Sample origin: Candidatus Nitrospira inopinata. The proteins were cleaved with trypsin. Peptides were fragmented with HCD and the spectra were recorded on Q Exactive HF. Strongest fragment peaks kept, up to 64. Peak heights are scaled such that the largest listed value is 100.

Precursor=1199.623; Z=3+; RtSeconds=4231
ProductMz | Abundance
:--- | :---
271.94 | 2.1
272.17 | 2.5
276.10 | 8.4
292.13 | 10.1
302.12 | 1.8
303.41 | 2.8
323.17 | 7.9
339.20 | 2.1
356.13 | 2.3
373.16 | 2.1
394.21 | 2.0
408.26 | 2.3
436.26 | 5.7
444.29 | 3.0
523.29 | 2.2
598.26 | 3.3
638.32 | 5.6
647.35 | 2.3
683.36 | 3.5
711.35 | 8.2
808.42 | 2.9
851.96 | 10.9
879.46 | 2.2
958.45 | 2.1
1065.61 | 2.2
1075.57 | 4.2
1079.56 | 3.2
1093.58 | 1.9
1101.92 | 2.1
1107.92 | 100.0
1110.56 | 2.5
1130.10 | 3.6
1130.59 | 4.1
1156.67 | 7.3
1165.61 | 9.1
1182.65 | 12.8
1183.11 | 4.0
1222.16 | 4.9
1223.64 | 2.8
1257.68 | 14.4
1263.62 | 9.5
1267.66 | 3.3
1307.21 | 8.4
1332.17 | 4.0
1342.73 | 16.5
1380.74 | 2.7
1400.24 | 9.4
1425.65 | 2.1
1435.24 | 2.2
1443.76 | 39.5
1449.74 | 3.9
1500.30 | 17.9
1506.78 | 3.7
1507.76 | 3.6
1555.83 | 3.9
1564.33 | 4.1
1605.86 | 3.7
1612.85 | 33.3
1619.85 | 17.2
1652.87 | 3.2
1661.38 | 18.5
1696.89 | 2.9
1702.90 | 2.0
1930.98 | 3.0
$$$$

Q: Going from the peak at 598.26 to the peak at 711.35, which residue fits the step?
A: The gap equals 113.09 and corresponds to leucine or isoleucine (L/I), which has a residue mass of 113.08.

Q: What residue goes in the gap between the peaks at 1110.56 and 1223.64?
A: The gap equals 113.08 and corresponds to leucine or isoleucine (L/I), which has a residue mass of 113.08.

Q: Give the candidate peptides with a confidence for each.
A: GM(+15.99)APPQISDAVALATARPVDLGPELSWTYELGVR, 0.99

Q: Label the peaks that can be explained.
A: b3 = 276.10, int. PPQ = 323.17, int. PQI = 339.20, b4 = 373.16, int. APPQ = 394.21, int. PPQI = 436.26, y4 = 444.29, int. PPQIS = 523.29, b6 = 598.26, int. PPQISD = 638.32, b7-CH4SO = 647.35, a7 = 683.36, b7 = 711.35, y19 2+ = 1079.56, y31 3+ = 1107.92, y9 = 1110.56, y20 2+ = 1130.10, y21 2+ = 1165.61, y22 2+ = 1222.16, y10 = 1223.64, y23 2+ = 1257.68, y24 2+ = 1307.21, y25 2+ = 1342.73, y26 2+ = 1400.24, y27-NH3 2+ = 1435.24, y27 2+ = 1443.76, y12 = 1449.74, y28 2+ = 1500.30, y29-NH3 2+ = 1555.83, y29 2+ = 1564.33, y30 2+ = 1612.85, y14 = 1619.85, y31-NH3 2+ = 1652.87, y31 2+ = 1661.38, y32 2+ = 1696.89, y17 = 1930.98